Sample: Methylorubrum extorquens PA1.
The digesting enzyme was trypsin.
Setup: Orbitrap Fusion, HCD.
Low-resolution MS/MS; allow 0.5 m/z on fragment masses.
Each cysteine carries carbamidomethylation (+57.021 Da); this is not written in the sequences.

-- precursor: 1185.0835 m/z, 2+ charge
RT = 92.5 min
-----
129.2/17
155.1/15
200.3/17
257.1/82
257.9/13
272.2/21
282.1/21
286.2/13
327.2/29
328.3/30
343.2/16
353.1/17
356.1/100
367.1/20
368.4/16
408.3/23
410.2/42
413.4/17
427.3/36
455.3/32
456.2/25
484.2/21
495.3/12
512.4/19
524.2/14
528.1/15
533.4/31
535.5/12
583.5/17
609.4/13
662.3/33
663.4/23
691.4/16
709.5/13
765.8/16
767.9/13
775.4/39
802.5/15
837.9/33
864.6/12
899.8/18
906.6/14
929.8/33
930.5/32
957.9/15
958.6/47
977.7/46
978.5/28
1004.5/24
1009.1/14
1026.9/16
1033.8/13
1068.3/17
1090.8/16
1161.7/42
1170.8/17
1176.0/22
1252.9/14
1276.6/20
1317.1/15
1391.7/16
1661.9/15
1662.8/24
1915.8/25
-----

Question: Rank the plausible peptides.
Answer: GAQVVGPVGNVDDALAMIETCPR
ID confidence: 99%

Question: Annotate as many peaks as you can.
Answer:
b2 129.2
b3 257.1
y2 272.2
a4 328.3
b4 356.1
a5 427.3
b5 455.3
b6-NH3 495.3
b6 512.4
y4 533.4
b7 609.4
y5 662.3
b8-NH3 691.4
y6 775.4
y7 906.6
y17^2 929.8
y18^2 957.9
y8 977.7
y9 1090.8
y10 1161.7
precursor-H2O^2 1176.0
y11 1276.6
y12 1391.7
y15 1661.9